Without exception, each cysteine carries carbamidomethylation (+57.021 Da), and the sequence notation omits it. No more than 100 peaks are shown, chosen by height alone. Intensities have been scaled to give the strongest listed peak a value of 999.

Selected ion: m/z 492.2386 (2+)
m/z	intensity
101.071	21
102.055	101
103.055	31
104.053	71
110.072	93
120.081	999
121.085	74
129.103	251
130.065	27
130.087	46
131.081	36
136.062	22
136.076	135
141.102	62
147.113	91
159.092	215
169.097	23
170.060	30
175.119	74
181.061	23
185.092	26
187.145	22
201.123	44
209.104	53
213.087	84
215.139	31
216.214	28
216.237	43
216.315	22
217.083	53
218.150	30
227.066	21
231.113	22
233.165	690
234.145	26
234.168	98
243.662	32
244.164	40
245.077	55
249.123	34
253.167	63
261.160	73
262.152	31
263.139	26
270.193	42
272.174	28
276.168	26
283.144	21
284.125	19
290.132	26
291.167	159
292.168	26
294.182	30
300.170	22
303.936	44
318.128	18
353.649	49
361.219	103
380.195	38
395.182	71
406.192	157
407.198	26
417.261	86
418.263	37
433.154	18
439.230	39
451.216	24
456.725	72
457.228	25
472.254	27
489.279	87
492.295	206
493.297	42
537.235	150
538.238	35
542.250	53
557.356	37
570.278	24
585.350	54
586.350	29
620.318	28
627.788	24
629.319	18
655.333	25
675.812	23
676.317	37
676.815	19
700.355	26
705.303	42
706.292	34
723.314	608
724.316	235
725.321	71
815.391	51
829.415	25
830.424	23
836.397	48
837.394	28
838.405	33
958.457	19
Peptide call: FIWMDGSK [0.99]
PTMs: none
Theoretical neutral mass: 982.4582 Da
Precursor error: +4.5 ppm
Intensity explained: 59%
Cleavages seen: 7 of 7
Taxon: Mus musculus
Matched peaks: 104.053 imm M, 120.081 imm F, 121.085 imm F+i, 129.103 y1-18, 130.087 y1-17, 147.113 y1, 159.092 imm W, 233.165 a2, 234.145 y2, 234.168 a2+i, 261.160 b2, 272.174 int. IW-28, 290.132 int. WM-28, 291.167 y3, 292.168 y3+i, 300.170 int. IW, 318.128 int. WM, 353.649 y6-17^2, 406.192 y4, 407.198 y4+i, 433.154 int. WMD, 537.235 y5, 538.238 y5+i, 705.303 y6-18, 706.292 y6-17, 723.314 y6, 724.316 y6+i, 725.321 y6+2i, 836.397 y7, 837.394 y7+i

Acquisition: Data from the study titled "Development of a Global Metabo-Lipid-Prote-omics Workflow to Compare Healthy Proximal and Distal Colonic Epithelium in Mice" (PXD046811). The origin of the sample is Mus musculus. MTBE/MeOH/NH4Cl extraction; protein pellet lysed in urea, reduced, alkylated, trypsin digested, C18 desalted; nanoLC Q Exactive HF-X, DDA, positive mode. Sample conditions: genotype: wild type; health: healthy. The proteins were cleaved with trypsin. The instrument was Q Exactive HF-X, and the fragmentation method was HCD.